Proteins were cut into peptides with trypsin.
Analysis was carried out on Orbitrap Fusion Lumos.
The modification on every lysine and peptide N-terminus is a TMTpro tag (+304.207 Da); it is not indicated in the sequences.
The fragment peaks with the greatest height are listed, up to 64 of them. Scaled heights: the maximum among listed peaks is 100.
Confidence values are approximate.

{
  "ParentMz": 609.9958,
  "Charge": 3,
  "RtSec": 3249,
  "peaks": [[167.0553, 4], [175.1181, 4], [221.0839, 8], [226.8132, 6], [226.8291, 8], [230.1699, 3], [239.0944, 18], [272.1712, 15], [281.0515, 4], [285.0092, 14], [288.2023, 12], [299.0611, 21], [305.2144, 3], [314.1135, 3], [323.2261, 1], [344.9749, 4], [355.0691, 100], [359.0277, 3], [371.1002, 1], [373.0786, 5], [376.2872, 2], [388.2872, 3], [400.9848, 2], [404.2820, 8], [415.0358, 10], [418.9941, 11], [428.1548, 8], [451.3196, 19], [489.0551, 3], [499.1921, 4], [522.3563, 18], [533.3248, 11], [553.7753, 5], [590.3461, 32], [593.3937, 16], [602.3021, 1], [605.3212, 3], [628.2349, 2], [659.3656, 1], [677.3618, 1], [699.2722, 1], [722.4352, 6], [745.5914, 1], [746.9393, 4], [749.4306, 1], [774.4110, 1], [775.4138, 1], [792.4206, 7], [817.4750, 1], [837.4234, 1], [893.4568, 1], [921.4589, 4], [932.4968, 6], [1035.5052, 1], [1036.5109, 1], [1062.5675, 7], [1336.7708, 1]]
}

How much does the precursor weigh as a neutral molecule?
1826.966 Da. Working: subtract the proton mass 1.00728 from the m/z, then multiply by 3.

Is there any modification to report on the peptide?
Yes, this peptide carries oxidation on W4.

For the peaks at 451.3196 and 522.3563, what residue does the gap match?
Measured gap 71.0367 versus residue mass 71.0371: a match to alanine (A).

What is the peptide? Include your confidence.
VEGW[+15.9949]ENAEAAK
Chance of being right: 90%

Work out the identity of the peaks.
451.3196: y1, 522.3563: y2, 593.3937: y3, 722.4352: y4, 404.2820: b1, 533.3248: b2, 590.3461: b3, 792.4206: b4, 921.4589: b5, 1035.5052: b6, 774.4110: b4-H2O, 376.2872: a1, 305.2144: tag ion, 1036.5109: b6+i

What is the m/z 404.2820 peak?
The peak at m/z 404.2820 is the ion b1, which here means the first residue (V), charge 1+.

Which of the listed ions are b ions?
b1, b2, b3, b4, b5 and b6.

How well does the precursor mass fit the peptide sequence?
m/z calculated: 609.9959. Resulting error: -0.2 ppm.